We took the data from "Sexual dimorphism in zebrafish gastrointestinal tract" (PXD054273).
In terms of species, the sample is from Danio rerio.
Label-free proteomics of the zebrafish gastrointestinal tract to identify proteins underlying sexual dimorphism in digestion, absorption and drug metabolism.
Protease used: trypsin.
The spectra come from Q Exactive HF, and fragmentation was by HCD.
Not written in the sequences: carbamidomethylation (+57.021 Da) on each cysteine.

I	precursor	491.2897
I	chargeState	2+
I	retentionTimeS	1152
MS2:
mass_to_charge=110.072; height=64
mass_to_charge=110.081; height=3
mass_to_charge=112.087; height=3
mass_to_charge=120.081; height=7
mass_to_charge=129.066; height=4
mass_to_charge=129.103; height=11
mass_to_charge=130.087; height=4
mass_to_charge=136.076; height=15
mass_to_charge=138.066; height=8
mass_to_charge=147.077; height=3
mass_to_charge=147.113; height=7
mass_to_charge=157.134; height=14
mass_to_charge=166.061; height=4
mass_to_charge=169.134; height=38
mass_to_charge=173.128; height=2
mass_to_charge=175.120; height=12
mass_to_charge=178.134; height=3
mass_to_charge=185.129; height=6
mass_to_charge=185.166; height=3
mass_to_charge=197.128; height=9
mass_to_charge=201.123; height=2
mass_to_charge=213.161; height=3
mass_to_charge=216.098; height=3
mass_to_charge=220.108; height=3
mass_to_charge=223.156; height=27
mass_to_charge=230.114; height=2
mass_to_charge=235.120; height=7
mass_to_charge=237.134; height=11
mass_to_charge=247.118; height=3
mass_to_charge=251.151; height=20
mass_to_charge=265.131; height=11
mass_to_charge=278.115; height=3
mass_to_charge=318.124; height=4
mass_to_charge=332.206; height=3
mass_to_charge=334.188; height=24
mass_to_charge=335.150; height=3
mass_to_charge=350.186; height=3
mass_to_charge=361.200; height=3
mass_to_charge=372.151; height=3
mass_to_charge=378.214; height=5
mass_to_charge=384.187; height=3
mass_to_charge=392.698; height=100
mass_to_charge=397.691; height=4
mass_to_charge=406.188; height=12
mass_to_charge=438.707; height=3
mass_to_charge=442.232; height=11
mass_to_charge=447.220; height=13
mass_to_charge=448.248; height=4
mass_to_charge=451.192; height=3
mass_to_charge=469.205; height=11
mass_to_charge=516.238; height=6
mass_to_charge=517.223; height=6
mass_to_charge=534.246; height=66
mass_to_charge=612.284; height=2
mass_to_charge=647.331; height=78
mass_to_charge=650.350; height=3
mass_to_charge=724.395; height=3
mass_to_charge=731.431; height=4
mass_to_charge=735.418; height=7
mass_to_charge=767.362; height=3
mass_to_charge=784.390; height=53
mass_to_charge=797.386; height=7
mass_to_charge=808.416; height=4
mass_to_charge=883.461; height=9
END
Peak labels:
immonium H: 110.072
y1-H2O: 129.103
y1-NH3: 130.087
y1: 147.113
a2: 223.156
b2: 251.151
b3-H2O: 332.206
y7: 731.431
Matches:
  HIVGDSLIK 20%
  HLVGDSLIK 20%
  none of these 60%
I/L variants: identical fragment masses.